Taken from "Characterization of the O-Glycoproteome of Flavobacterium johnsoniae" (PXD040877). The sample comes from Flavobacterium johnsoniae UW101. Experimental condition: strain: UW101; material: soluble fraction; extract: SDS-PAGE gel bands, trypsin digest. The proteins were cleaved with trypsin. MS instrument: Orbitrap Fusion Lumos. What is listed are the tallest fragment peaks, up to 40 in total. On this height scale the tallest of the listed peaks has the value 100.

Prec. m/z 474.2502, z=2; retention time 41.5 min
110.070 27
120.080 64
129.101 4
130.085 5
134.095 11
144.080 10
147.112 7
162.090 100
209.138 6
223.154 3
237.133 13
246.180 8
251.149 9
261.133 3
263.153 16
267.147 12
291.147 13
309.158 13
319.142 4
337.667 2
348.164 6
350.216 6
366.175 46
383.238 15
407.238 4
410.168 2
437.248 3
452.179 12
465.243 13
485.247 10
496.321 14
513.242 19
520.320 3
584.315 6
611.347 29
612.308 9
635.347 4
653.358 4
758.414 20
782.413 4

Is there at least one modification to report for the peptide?
Yes, specifically acetylation on the N-terminus.

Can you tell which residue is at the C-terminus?
Lysine, K.

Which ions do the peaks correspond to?
ion	m/z
y(1)	147.112
y(2)	246.180
y(3)	383.238
y(4)	496.321
y(5)	611.347
y(6)	758.414
b(3)	452.179
y(1)-H2O	129.101
y(1)-NH3	130.085
b(2)-H2O	319.142
a(1)	162.090
a(2)	309.158
p-H2O 2+	465.243
internal HV-CO	209.138
internal LH-CO	223.154
internal HV	237.133
internal LH	251.149
internal LHV	350.216
internal DLH	366.175
internal FDLH	513.242
immonium H	110.070
immonium F	120.080

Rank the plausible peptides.
1. [Acetyl]-FFDLHVK [0.85]

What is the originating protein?
Ferritin, Dps family protein (Fjoh_4766, A5FAK1), residues 46 to 52.

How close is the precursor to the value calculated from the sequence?
The theoretical m/z is 474.2529, which gives an error of -5.7 ppm.

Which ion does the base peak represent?
At m/z 162.090: a(1), corresponding to the first residue (F), charge 1+, minus CO.